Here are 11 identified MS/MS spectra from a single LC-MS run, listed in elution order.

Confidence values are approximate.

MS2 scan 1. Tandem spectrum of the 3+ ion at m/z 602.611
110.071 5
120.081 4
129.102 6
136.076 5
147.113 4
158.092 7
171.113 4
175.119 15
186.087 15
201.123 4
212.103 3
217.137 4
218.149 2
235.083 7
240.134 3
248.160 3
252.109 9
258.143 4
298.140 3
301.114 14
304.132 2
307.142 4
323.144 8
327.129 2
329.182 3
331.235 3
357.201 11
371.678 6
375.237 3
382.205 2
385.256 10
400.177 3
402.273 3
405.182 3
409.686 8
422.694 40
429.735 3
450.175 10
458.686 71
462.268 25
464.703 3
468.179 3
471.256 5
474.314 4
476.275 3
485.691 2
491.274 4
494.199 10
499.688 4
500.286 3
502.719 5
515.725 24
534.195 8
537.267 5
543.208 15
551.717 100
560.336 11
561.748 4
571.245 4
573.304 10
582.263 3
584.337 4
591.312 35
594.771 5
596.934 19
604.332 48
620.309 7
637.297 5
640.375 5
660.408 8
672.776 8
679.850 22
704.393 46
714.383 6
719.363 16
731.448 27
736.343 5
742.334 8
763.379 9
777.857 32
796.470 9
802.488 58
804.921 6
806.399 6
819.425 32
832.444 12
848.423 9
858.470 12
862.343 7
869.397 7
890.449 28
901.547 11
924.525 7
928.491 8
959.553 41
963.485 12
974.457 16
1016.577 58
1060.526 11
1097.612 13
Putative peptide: NHAVIMPDADIESTVR plus a calcium ion in place of two protons (+37.947 Da), site not determined - 0.90
Assignments:
m/z 175.119: y1
m/z 375.237: y3
m/z 462.268: y4
m/z 591.312: y5
m/z 704.393: y6
m/z 819.425: y7
m/z 890.449: y8
m/z 742.334: y13^2
m/z 777.857: y14^2
m/z 252.109: b2
m/z 323.144: b3
m/z 763.379: b7
m/z 382.205: b7^2
m/z 458.686: b8^2
m/z 494.199: b9^2
m/z 551.717: b10^2
m/z 672.776: b12^2
m/z 158.092: y1-NH3
m/z 573.304: y5-H2O
m/z 561.748: y10-H2O^2
m/z 235.083: b2-NH3
m/z 405.182: b4-NH3
m/z 450.175: b8-NH3^2
m/z 485.691: b9-NH3^2
m/z 543.208: b10-NH3^2
m/z 596.934: parent-NH3^3
m/z 171.113: internal AV
m/z 201.123: internal TV
m/z 110.071: immonium H

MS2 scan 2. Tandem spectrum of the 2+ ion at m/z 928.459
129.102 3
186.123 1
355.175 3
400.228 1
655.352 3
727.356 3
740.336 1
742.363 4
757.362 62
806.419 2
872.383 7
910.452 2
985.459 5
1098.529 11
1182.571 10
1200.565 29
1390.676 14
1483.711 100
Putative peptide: WGKPSVTNLDPMEQPR selected as M+1 - 0.90
Monoisotopic mass: 1853.9094 Da
Assignments:
m/z 400.228: y3
m/z 757.362: y6
m/z 872.383: y7
m/z 985.459: y8
m/z 1200.565: y10
m/z 1483.711: y13
m/z 742.363: y13^2
m/z 806.419: y14^2
m/z 655.352: b6
m/z 740.336: y6-NH3
m/z 1182.571: y10-H2O
m/z 355.175: b3-NH3
m/z 186.123: internal GK

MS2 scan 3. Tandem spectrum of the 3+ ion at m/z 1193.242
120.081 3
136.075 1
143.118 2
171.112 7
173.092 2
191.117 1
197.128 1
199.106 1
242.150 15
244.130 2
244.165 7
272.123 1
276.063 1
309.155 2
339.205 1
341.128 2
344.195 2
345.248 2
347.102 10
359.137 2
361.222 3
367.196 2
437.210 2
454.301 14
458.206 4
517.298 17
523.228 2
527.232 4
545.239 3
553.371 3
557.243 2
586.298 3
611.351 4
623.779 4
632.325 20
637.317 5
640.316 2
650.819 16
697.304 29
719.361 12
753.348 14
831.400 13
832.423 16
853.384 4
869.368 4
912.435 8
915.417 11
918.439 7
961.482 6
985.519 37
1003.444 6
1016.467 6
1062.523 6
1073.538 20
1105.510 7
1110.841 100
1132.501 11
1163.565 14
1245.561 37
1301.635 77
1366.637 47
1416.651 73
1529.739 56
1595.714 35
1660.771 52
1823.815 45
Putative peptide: GIAFPTC[Carbamidomethyl]VSINGVVGHFSPTEEDTTELSN[Deamidated]GDVVK - 0.90
Monoisotopic mass: 3576.6930 Da
Assignments:
m/z 345.248: y3
m/z 517.298: y5
m/z 632.325: y6
m/z 719.361: y7
m/z 961.482: y9
m/z 1062.523: y10
m/z 1163.565: y11
m/z 1366.637: y26^2
m/z 171.112: b2
m/z 242.150: b3
m/z 143.118: a2
m/z 120.081: immonium F

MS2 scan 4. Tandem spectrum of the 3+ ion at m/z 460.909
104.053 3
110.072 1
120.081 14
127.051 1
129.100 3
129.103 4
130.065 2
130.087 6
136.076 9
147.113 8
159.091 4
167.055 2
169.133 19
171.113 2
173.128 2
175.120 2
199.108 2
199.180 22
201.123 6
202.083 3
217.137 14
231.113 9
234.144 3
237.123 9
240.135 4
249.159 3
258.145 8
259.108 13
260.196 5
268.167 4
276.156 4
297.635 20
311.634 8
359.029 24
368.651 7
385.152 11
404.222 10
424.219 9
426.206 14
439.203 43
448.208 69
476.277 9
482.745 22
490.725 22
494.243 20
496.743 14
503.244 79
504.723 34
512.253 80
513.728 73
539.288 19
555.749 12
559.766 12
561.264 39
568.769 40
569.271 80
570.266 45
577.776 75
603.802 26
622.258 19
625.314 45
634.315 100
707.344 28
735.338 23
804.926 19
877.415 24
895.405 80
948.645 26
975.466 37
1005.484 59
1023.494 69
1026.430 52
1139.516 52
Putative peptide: LLMPELVASIEK with a calcium ion in place of two protons (+37.947 Da) (unlocalised) - 0.90
Assignments:
m/z 147.113: y1
m/z 276.156: y2
m/z 476.277: y4
m/z 1023.494: y9
m/z 512.253: y9^2
m/z 577.776: y10^2
m/z 634.315: y11^2
m/z 622.258: b5
m/z 735.338: b6
m/z 129.103: y1-H2O
m/z 130.087: y1-NH3
m/z 258.145: y2-H2O
m/z 1005.484: y9-H2O
m/z 503.244: y9-H2O^2
m/z 568.769: y10-H2O^2
m/z 569.271: y10-NH3^2
m/z 625.314: y11-H2O^2
m/z 199.180: a2
m/z 707.344: a6
m/z 171.113: internal VA
m/z 173.128: internal SI-CO
m/z 201.123: internal SI
m/z 104.053: immonium M

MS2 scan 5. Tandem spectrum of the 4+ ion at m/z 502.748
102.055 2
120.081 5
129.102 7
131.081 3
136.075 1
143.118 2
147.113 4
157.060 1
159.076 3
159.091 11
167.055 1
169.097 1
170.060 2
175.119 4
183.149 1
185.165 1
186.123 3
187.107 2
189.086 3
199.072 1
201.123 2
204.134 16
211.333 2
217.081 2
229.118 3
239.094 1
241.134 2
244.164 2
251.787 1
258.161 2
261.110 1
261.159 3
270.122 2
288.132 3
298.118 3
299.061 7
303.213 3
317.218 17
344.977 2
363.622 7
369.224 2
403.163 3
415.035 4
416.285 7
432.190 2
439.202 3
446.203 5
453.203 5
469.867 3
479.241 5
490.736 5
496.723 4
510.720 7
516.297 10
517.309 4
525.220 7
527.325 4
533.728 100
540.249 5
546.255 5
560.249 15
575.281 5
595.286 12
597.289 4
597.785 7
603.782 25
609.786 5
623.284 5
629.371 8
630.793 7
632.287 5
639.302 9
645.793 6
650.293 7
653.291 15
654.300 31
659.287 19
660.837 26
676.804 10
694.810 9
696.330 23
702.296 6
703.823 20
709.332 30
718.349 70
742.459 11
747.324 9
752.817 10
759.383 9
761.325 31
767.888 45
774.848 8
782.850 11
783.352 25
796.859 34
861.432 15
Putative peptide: ASEWVDIINPATQEVLGK + a calcium ion in place of two protons (+37.947 Da) (site open) - 0.90
Assignments:
m/z 147.113: y1
m/z 204.134: y2
m/z 317.218: y3
m/z 416.285: y4
m/z 490.736: y9^2
m/z 660.837: y12^2
m/z 718.349: y13^2
m/z 767.888: y14^2
m/z 159.076: b2
m/z 129.102: y1-H2O
m/z 186.123: y2-H2O
m/z 187.107: y2-NH3
m/z 759.383: y14-NH3^2
m/z 783.352: b7-H2O
m/z 131.081: a2
m/z 403.163: internal SEW
m/z 102.055: immonium E
m/z 159.091: immonium W

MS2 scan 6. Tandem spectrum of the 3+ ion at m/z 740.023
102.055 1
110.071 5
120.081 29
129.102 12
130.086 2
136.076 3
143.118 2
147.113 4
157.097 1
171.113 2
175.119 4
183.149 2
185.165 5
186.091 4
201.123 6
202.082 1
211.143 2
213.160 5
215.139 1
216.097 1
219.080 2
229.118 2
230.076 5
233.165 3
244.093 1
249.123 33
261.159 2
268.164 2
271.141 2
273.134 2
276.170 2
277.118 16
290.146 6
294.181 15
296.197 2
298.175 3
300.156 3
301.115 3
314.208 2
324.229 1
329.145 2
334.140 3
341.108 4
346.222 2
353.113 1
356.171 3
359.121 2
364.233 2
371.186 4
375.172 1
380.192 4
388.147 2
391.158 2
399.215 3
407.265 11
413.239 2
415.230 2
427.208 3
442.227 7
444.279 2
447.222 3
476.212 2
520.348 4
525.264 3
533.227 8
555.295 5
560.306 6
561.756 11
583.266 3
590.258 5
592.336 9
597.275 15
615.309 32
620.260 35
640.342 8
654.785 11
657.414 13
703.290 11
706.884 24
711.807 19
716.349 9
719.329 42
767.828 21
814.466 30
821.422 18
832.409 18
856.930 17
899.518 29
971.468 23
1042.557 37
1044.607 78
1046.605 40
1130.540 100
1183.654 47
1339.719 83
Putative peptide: FENDANN[Deamidated]GTAHFLEHLLFK - 0.90; or FENDAN[Deamidated]NGTAHFLEHLLFK - 0.10
Monoisotopic mass: 2217.0491 Da
Assignments (top candidate):
m/z 147.113: y1
m/z 294.181: y2
m/z 407.265: y3
m/z 520.348: y4
m/z 657.414: y5
m/z 899.518: y7
m/z 1046.605: y8
m/z 1183.654: y9
m/z 592.336: y9^2
m/z 706.884: y12^2
m/z 821.422: y14^2
m/z 856.930: y15^2
m/z 971.468: y17^2
m/z 277.118: b2
m/z 391.158: b3
m/z 129.102: y1-H2O
m/z 130.086: y1-NH3
m/z 276.170: y2-H2O
m/z 249.123: a2
m/z 301.115: internal NDA
m/z 341.108: internal END-H2O
m/z 356.171: internal AHF
m/z 359.121: internal END
m/z 364.233: internal HLL
m/z 380.192: internal LEH
m/z 388.147: internal NN[Deamidated]GT
m/z 102.055: immonium E
m/z 110.071: immonium H
m/z 120.081: immonium F

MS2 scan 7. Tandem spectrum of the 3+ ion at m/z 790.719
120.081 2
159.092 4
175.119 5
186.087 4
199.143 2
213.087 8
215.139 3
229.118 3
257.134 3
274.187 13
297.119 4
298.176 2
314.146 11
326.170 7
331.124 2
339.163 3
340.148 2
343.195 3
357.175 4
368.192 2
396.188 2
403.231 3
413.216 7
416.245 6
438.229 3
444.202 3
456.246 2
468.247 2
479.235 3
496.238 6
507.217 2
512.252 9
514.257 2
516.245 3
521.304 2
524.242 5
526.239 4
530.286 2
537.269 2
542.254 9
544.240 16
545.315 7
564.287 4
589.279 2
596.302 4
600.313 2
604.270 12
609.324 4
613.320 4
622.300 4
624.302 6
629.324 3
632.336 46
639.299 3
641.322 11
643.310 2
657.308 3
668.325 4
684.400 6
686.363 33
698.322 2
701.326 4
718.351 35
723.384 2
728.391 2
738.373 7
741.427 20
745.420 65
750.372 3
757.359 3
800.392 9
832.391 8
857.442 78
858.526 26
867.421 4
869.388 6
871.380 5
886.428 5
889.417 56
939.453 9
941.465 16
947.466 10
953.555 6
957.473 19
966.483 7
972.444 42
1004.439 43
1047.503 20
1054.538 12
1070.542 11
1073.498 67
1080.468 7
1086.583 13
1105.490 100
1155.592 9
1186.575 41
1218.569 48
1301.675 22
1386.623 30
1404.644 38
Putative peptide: GQQVEVPDIWLTDGNPW[Dioxidation]EVR - 0.90
Monoisotopic mass: 2369.1288 Da
Assignments:
m/z 175.119: y1
m/z 274.187: y2
m/z 403.231: y3
m/z 718.351: y5
m/z 832.391: y6
m/z 889.417: y7
m/z 1004.439: y8
m/z 1105.490: y9
m/z 1218.569: y10
m/z 1404.644: y11
m/z 186.087: b2
m/z 314.146: b3
m/z 413.216: b4
m/z 542.254: b5
m/z 641.322: b6
m/z 738.373: b7
m/z 966.483: b9
m/z 604.270: y4-NH3
m/z 701.326: y5-NH3
m/z 544.240: y9-H2O^2
m/z 1386.623: y11-H2O
m/z 750.372: y12-H2O^2
m/z 297.119: b3-NH3
m/z 396.188: b4-NH3
m/z 524.242: b5-H2O
m/z 624.302: b6-NH3
m/z 514.257: a5
m/z 326.170: internal EVP
m/z 339.163: internal QVE-H2O
m/z 357.175: internal QVE
m/z 456.246: internal QVEV
m/z 512.252: internal PDIW
m/z 516.245: internal WLTD
m/z 159.092: immonium W

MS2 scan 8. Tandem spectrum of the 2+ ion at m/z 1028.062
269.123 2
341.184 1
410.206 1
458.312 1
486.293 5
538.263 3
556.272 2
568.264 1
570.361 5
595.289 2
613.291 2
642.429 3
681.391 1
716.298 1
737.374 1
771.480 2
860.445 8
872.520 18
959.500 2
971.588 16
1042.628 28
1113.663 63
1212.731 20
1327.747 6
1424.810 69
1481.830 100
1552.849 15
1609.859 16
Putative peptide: STLGSGAGPDVAAVTEAIAIVR - 0.99
Monoisotopic mass: 2054.1008 Da
Assignments:
m/z 458.312: y4
m/z 642.429: y6
m/z 872.520: y8
m/z 971.588: y9
m/z 1042.628: y10
m/z 1113.663: y11
m/z 1212.731: y12
m/z 1327.747: y13
m/z 1424.810: y14
m/z 1481.830: y15
m/z 341.184: b4-H2O
m/z 556.272: b7-H2O
m/z 613.291: b8-H2O

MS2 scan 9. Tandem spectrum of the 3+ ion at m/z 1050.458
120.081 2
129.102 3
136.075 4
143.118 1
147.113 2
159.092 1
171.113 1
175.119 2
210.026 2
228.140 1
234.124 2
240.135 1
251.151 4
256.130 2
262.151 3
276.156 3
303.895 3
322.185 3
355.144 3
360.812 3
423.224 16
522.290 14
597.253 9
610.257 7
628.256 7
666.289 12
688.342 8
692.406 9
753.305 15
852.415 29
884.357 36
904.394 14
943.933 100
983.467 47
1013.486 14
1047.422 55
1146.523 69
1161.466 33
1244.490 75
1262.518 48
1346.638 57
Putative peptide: IHADNDSMYNTPPC[Carbamidomethyl]WSIYMC[Carbamidomethyl]GLVFEK selected as M+1 - 0.99
Monoisotopic mass: 3147.3599 Da
Assignments:
m/z 147.113: y1
m/z 276.156: y2
m/z 423.224: y3
m/z 522.290: y4
m/z 692.406: y6
m/z 852.415: y7
m/z 983.467: y8
m/z 1146.523: y9
m/z 1346.638: y11
m/z 943.933: y15^2
m/z 251.151: b2
m/z 322.185: b3
m/z 666.289: b6
m/z 753.305: b7
m/z 884.357: b8
m/z 1047.422: b9
m/z 1161.466: b10
m/z 1262.518: b11
m/z 129.102: y1-H2O
m/z 1244.490: b11-H2O
m/z 143.118: internal GL-CO
m/z 171.113: internal GL
m/z 355.144: internal PPC[Carbamidomethyl]
m/z 628.256: internal PPC[Carbamidomethyl]WS
m/z 120.081: immonium F
m/z 136.075: immonium Y
m/z 159.092: immonium W

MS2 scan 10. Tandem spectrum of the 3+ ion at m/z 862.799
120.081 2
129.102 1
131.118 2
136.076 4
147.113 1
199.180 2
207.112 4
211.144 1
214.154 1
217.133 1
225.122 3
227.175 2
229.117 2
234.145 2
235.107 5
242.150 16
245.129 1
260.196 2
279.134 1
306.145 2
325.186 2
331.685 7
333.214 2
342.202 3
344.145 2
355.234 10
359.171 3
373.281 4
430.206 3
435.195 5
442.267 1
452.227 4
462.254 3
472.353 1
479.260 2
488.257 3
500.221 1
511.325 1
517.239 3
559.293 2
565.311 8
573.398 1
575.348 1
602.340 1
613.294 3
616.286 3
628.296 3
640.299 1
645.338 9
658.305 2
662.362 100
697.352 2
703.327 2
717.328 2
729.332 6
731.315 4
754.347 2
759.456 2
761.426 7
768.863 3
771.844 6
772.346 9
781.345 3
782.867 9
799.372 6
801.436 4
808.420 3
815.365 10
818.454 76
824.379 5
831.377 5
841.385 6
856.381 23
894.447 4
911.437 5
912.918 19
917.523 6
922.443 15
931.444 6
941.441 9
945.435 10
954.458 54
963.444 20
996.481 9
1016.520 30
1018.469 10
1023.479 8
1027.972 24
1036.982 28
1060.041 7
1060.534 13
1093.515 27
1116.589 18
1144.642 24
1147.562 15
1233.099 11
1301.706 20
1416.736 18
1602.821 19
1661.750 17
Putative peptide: LQLLSPFNAWN[Deamidated]GKDIEDATVLIK - 0.90
Monoisotopic mass: 2585.3741 Da
Assignments:
m/z 147.113: y1
m/z 260.196: y2
m/z 373.281: y3
m/z 472.353: y4
m/z 573.398: y5
m/z 759.456: y7
m/z 1416.736: y13
m/z 1602.821: y14
m/z 894.447: y16^2
m/z 1016.520: y18^2
m/z 1060.041: y19^2
m/z 1116.589: y20^2
m/z 242.150: b2
m/z 355.234: b3
m/z 129.102: y1-H2O
m/z 225.122: b2-NH3
m/z 214.154: a2
m/z 120.081: immonium F
m/z 1060.534: y19^2 M+1

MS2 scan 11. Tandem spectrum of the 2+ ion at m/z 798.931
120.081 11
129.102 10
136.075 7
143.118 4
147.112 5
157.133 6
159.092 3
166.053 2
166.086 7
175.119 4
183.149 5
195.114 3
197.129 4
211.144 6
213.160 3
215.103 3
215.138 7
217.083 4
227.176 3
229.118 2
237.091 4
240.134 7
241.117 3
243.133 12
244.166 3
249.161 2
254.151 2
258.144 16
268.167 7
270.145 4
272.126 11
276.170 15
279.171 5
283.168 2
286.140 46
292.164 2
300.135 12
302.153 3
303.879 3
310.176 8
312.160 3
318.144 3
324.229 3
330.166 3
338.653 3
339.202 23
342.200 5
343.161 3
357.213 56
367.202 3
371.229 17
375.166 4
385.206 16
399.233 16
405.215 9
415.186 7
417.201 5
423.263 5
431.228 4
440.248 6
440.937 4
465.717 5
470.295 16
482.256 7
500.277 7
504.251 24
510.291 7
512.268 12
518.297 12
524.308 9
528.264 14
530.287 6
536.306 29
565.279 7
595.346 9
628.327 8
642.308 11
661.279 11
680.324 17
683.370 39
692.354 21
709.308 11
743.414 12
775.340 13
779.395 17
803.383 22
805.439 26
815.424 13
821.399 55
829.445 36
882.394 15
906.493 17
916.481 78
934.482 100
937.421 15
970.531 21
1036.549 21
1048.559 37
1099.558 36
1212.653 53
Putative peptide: VN[Deamidated]GIIESTVFKELF - 0.99
Monoisotopic mass: 1595.8447 Da
Assignments:
m/z 166.086: y1
m/z 279.171: y2
m/z 536.306: y4
m/z 683.370: y5
m/z 970.531: y8
m/z 1099.558: y9
m/z 1212.653: y10
m/z 215.103: b2
m/z 272.126: b3
m/z 385.206: b4
m/z 815.424: b8
m/z 518.297: y4-H2O
m/z 367.202: b4-H2O
m/z 357.213: a4
m/z 120.081: immonium F

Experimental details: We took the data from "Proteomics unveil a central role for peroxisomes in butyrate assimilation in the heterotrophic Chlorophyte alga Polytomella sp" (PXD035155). Material from Polytomella sp. SAG 198.80 was analysed. Experimental condition: strain: SAG 198.80; material: cells; medium: HBP medium with butyrate (1 gC/L); time: exponential growth phase. enzyme=trypsin. Instrument for these spectra: Q Exactive HF.